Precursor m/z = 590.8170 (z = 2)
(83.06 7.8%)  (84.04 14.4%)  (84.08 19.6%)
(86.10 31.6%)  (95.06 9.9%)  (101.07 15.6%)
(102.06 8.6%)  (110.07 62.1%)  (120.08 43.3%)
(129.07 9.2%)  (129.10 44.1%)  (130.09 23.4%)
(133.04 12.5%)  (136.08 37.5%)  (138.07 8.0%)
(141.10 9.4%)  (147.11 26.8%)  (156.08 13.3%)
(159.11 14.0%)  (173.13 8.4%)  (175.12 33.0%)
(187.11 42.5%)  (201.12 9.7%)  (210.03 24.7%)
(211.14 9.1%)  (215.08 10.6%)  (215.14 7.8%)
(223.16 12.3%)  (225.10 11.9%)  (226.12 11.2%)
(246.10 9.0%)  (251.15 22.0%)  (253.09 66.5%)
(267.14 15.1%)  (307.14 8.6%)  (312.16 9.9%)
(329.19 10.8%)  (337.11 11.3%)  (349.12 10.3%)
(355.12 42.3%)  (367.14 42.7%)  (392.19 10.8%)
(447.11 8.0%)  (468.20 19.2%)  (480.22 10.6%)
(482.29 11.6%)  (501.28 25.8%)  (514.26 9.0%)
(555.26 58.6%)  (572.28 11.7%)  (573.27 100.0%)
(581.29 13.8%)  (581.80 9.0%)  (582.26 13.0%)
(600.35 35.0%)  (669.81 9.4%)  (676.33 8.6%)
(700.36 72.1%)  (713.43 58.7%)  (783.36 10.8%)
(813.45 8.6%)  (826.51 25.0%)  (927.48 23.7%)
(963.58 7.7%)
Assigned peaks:
86.10: immonium L/I
110.07: immonium H
133.04: immonium C(cam)
175.12: y1
312.16: y3-NH3
329.19: y3
337.11: b3-H2O
355.12: b3
468.20: b4
482.29: y9(2+)
501.28: y5
581.29: b5
600.35: y6
713.43: y7
826.51: y8
963.58: y9
Match: GC(+57.02)HLLVATPGR, confident
Formula: C50H85N17O14S | Precursor mass error: +1.0 ppm | Bonds covered: 7 of 10 | Order not shown by the fragments: G1-C2, A7-T8, P9-G10

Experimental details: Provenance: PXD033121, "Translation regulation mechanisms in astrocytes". Material from Mus musculus was analysed. Digestion was done with trypsin. Spectra from Q Exactive HF, fragmentation method HCD.